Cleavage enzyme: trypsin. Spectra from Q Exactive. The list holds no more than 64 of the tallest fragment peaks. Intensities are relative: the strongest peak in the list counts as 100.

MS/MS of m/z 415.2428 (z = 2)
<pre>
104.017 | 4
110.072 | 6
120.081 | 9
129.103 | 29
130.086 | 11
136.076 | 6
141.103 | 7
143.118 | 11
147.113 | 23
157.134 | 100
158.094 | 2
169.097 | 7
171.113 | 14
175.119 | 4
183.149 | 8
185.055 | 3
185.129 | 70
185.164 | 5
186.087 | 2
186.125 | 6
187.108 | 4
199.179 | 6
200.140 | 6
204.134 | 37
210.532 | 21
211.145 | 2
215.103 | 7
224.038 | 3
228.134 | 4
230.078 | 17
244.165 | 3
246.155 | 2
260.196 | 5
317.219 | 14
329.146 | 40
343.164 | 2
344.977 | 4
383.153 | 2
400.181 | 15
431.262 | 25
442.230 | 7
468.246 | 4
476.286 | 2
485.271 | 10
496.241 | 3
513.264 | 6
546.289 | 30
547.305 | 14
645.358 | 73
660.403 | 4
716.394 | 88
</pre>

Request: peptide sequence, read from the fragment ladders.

Neutral mass 828.471 Da (precursor m/z 415.2428, 2+).

y series (read from the C-terminus; start 19.018, water plus a proton):
y1 147.113: +128.095 = K
y2 204.134: +57.021 = G
y3 317.219: +113.085 = L/I
y4 431.262: +114.043 = N
y5 546.289: +115.027 = D
y6 645.358: +99.069 = V
y7 716.394: +71.036 = A
Intact peptide (MH+) less the final y ion: 113.08 = L/I

Reading from the N-terminal end, the b series starts at a proton (1.007):
b2 185.129: +184.122 = tentatively A + L/I, order unknown
b ion 513.264: +328.135 = an unassigned stretch
From the last b ion to the whole peptide (MH+, less water): 298.20 = an unassigned stretch

It matches IAVDNIGK, which is 828.471 Da by calculation. The steps do not tell L from I, so the letters chosen there are not shown by the ladders.

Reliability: very strong
Identified fragments:
147.113	y1
204.134	y2
317.219	y3
431.262	y4
546.289	y5
645.358	y6
716.394	y7
185.129	b2
513.264	b5
129.103	y1-H2O
130.086	y1-NH3
186.125	y2-H2O
187.108	y2-NH3
496.241	b5-NH3
157.134	a2
485.271	a5
143.118	internal-AV-CO
171.113	internal-AV
200.140	internal-NI-CO
215.103	internal-VD
228.134	internal-NI
230.078	internal-DN
329.146	internal-VDN
343.164	internal-DNI
400.181	internal-AVDN
442.230	internal-VDNI